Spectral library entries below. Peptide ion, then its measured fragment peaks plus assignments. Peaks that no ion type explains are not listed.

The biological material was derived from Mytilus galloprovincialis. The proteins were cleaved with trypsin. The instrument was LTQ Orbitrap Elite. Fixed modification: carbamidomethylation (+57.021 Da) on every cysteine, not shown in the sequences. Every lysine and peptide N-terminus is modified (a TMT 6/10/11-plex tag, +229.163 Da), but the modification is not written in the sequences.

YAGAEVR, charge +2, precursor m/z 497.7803
102.05 14 imm. E
112.09 8 imm. R-NH3
136.08 17 imm. Y
158.09 37 y1-NH3
175.12 100 y1
200.10 8 internal AGA
230.17 87 whole tag
257.16 26 y2-NH3
258.11 13 internal GAE
274.19 90 y2
329.15 15 internal AGAE
365.24 19 a1
393.23 24 b1
403.23 5 y3
436.28 5 a2
464.27 14 b2
514.26 6 y5-NH3
521.29 59 b3
531.29 13 y5
564.34 31 a4
592.33 76 b4
602.33 29 y6
693.38 31 a5
721.37 60 b5
Estimated probability: 99%